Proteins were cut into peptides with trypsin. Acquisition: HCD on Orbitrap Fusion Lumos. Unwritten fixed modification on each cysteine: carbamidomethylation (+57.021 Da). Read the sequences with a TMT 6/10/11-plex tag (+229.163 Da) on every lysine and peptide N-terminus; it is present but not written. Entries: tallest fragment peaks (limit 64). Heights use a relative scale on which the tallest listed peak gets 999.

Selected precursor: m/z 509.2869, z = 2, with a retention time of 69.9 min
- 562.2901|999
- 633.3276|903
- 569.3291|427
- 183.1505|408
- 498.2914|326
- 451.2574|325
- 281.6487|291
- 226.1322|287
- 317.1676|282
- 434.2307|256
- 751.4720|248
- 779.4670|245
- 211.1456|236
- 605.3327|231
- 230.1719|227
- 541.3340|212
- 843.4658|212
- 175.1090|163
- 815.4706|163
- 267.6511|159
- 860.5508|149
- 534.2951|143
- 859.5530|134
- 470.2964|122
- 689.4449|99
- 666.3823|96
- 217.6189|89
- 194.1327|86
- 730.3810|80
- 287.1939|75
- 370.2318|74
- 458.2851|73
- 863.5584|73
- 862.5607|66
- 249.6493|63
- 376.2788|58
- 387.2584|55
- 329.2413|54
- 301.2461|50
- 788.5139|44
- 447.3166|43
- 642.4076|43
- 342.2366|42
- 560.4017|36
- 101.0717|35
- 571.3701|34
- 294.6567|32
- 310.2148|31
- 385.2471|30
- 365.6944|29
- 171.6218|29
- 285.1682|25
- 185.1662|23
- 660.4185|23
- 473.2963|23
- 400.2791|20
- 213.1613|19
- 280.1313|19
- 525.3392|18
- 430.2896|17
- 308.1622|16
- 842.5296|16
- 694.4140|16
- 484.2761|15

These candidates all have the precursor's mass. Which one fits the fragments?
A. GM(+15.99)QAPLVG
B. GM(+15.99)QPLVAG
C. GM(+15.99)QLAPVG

Answer: A

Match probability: 0.99
What each peak is: 101.0717 Q immonium, 175.1090 y2, 230.1719 tag ion, 287.1939 b1, 310.2148 int PLV, 370.2318 b2-CH4SO, 385.2471 y4, 434.2307 b2, 498.2914 b3-CH4SO, 534.2951 a3, 562.2901 b3, 569.3291 b4-CH4SO, 605.3327 a4, 633.3276 b4, 666.3823 b5-CH4SO, 730.3810 b5, 779.4670 b6-CH4SO, 815.4706 a6, 843.4658 b6